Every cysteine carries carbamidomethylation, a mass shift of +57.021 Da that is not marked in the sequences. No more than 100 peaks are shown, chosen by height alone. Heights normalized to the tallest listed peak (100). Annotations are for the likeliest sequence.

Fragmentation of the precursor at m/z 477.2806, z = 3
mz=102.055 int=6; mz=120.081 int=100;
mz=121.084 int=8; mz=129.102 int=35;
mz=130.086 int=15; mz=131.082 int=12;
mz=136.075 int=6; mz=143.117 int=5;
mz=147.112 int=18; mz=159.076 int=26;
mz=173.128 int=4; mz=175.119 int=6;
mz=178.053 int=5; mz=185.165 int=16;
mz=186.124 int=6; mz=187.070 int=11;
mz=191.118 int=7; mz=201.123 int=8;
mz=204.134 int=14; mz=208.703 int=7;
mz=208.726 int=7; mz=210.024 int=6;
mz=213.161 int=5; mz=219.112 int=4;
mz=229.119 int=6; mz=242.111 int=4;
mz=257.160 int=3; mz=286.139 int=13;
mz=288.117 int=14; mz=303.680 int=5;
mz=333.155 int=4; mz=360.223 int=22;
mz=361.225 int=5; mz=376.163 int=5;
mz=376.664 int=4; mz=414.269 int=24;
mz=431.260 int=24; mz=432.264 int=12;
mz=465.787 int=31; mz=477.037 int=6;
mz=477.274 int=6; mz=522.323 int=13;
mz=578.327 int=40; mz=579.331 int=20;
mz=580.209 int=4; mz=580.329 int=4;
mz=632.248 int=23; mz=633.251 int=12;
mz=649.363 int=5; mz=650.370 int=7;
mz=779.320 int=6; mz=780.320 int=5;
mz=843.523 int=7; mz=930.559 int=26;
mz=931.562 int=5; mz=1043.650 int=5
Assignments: imm. E (102.055), y1-H2O+ (129.102), y1-NH3+ (130.086), a2+ (131.082), y1+ (147.112), b2+ (159.076), y2-H2O+ (186.124), y2+ (204.134), internal GEV (286.139), b3+ (288.117), y4+ (414.269), y9++ (465.787), y10++ (522.323), y8+ (843.523), y9+ (930.559), y9+ isotope (931.562), y10+ (1043.650)
Best hit: TGEVISSTLKPIGK (confident, 99%)
Modified residues: none
Chemical formula: C63H112N16O21
Theoretical neutral mass: 1428.8188 Da
Precursor mass error: +0.8 ppm
Cleavages seen: 8 of 13
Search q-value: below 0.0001
Neutral mass: 1428.820 Da
Stretches of unproven order: T1-G2, S7-K10, P11-I12
Apparently also in the isolation window: SGKEDDFAFAGGVK/3 at m/z 476.56, with y4+ (360.223), y5+ (431.260), y6+ (578.327), b6+ (632.248), y7+ (649.363), b7+ (779.320)

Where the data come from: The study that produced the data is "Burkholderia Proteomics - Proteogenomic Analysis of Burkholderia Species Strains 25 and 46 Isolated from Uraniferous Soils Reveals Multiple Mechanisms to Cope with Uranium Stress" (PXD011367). Derived from Burkholderia sp. H5.7(2011). Cleavage enzyme: trypsin. The instrument in this experiment was Q Exactive.